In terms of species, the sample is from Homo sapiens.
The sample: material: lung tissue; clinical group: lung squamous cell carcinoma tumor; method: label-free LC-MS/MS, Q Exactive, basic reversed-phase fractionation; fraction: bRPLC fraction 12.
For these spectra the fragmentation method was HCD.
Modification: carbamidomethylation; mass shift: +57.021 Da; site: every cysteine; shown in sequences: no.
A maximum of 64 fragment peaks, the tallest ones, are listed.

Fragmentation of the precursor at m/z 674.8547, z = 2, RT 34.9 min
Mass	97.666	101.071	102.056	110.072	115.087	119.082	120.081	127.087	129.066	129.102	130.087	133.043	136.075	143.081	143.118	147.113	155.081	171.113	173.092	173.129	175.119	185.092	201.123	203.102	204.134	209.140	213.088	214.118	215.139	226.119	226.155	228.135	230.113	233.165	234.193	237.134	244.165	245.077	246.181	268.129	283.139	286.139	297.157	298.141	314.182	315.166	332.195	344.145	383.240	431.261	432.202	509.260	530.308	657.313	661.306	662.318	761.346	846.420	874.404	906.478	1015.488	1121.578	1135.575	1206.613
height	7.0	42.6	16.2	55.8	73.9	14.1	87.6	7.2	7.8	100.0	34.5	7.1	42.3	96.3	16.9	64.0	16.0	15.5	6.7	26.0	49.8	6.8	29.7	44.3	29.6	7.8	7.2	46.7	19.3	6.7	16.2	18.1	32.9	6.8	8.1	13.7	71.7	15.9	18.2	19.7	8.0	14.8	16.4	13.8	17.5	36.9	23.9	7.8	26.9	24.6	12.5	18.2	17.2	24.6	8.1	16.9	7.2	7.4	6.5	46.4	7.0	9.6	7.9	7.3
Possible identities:
- (carb)-VATQTQFFHVK 99%
Mods: carbamylation on the N-terminus
Chemical formula: C62H93N17O17
Error: +1.0 ppm
Explained intensity: 55%
Cleavages seen: 8 of 10
Neutral mass: 1347.695 Da
Order not fixed by the main ion series: T5-F7
Marked peaks: y1-H2O 129.102; b1 143.081; imm(F) 120.081; a1 115.087; y1 147.113; imm(H) 110.072; b2 214.118; y7 906.478; imm(Q) 101.071; b3 315.166; y1-NH3 130.087; TQ internal 230.113; y3 383.240; y2 246.181; y8-NH3²⁺ 509.260; y4 530.308; b3-H2O 297.157; AT-H2O internal 155.081; HV internal 237.134; FFH internal 432.202; HV-CO internal 209.140; y10 1206.613; AT internal 173.092